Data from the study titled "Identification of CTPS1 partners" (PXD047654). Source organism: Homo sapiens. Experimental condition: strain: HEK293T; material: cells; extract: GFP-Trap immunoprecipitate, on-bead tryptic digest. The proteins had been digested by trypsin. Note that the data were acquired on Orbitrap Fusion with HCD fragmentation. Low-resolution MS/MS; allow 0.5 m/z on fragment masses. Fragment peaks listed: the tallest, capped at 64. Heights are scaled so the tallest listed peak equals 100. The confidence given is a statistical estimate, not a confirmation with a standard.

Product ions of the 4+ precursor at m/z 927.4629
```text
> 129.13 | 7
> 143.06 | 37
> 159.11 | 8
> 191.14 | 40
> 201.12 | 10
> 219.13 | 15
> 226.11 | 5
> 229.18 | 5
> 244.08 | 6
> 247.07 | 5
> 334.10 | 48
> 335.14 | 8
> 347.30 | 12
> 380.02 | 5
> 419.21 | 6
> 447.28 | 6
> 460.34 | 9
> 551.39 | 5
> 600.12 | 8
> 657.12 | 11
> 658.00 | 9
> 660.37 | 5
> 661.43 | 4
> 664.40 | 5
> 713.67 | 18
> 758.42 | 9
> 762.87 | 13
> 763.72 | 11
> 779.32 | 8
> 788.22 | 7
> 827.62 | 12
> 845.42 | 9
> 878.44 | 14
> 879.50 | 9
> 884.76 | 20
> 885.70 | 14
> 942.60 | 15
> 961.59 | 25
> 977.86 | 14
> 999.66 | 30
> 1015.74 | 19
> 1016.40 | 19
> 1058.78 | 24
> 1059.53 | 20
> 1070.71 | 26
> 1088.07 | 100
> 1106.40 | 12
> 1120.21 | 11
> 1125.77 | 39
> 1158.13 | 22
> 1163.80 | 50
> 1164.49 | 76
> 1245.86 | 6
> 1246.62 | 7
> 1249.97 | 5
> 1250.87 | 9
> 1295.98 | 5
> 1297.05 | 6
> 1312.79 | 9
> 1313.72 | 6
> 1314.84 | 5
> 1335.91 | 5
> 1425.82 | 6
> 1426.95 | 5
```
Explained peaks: 347.30 -> y3 +SLK; 460.34 -> y4 +I; 660.37 -> y6 +SI; 845.42 -> y8 +NA; 942.60 -> y9 +P; 999.66 -> y10 +G; 1070.71 -> y11 +A; 600.12 -> y12++ +K; 1312.79 -> y13 +N; 657.12 -> y13++; 1425.82 -> y14 +L; 713.67 -> y14++; 884.76 -> y17++ +NEV; 977.86 -> y18++ +W; 1164.49 -> y21++ +DEE; 1015.74 -> y27+++; 1058.78 -> y28+++ +E; 219.13 -> b2 +SM; 334.10 -> b3 +D; 447.28 -> b4 +L; 129.13 -> y1-H2O; 201.12 -> b2-H2O; 191.14 -> a2; 419.21 -> a4; 827.62 -> y16++ or y8-H2O; 961.59 -> b16-H2O++ or y26+++; 159.11 -> imm(W); 1313.72 -> y13 iso1; 1426.95 -> y14 iso1
Proposed sequence: SMDLSEYIIRGDDEEWNEVLNKAGPNASIISLK, 99%
Molecular formula: C161H256N42O56S
Theoretical neutral mass: 3705.8196 Da
Cleavages seen: 18 of 32
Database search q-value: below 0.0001
Measured neutral mass: 3705.822 Da
Order taken from the database: S1-M2, Y7-D12, D13-E15, N17-V19, N26-A27, S28-I29, S31-K33